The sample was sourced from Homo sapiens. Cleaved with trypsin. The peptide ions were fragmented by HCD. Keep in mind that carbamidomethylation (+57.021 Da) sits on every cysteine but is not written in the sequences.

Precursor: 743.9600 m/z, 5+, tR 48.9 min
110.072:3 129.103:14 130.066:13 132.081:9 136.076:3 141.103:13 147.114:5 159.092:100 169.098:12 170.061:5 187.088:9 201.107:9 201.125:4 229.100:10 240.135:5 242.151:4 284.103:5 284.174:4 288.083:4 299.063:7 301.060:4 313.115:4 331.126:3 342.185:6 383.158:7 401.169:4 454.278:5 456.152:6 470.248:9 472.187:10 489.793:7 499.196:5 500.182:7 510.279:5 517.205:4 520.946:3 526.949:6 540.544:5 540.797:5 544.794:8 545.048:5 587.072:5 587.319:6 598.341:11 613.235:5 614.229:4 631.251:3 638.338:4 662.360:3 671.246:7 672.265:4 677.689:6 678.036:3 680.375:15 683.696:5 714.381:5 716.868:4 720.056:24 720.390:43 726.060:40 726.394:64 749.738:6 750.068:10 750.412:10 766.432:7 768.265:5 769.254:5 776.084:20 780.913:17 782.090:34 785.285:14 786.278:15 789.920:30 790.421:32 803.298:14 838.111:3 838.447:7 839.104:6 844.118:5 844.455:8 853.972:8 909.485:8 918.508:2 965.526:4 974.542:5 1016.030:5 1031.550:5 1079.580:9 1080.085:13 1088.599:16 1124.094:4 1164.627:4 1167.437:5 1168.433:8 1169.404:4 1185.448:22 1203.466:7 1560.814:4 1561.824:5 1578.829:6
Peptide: [Gln->pyro-Glu]-QSDWNGDLDGDWPAPMLQKPPYQDGLKPEGIHK
Confidence in the match: 0.99
Molecular formula: C167H243N43O52S
Monoisotopic mass: 3714.7413 Da
Mass error: +6.0 ppm
Explained intensity: 65%
Source protein: Calreticulin-3 (CALR3, Q96L12)
Residues: 240-272
Neutral mass: 3714.764 Da
Order not fixed by the main ion series: Q1-W4, L8-D11, P15-M16, L17-Q18, P20-D24, G25-K27, P28-E29, G30-I31
Marked peaks: 110.072 [imm. H]; 129.103 [y1-H2O]; 136.076 [imm. Y]; 141.103 [int PA-CO]; 147.114 [y1]; 159.092 [imm. W]; 169.098 [int PA]; 201.107 [int PM-CO]; 229.100 [int PM]; 242.151 [int LQ]; 284.174 [y2]; 288.083 [int DGD]; 342.185 [int PML]; 401.169 [int GDLD]; 454.278 [y4]; 470.248 [int PMLQ]; 472.187 [a4]; 489.793 [y9(2+)]; 500.182 [b4]; 510.279 [int PAPML]; 526.949 [y14(3+)]; 598.341 [int PMLQK]; 614.229 [b5]; 638.338 [int PAPMLQ]; 662.360 [y6-H2O]; 671.246 [b6]; 680.375 [y6]; 726.060 [y19(3+)]; 726.394 [y19(3+) iso1]; 749.738 [y20(3+)]; 750.068 [y20(3+) iso1]; 768.265 [b7-H2O]; 769.254 [b7-NH3]; 780.913 [y14-H2O(2+)]; 782.090 [y21(3+)]; 786.278 [b7]; 789.920 [y14(2+)]; 790.421 [y14(2+) iso1]; 844.118 [y22(3+)]; 844.455 [y22(3+) iso1]; 853.972 [y15(2+)]; 909.485 [y16-NH3(2+)]; 965.526 [y17-H2O(2+)]; 974.542 [y17(2+)]; 1031.550 [y18-NH3(2+)]; 1079.580 [y19-H2O(2+)]; 1080.085 [y19-NH3(2+)]; 1088.599 [y19(2+)]; 1124.094 [y20(2+)]; 1168.433 [b11-H2O]; 1169.404 [b11-NH3]; 1560.814 [y14-H2O]; 1561.824 [y14-NH3]; 1578.829 [y14]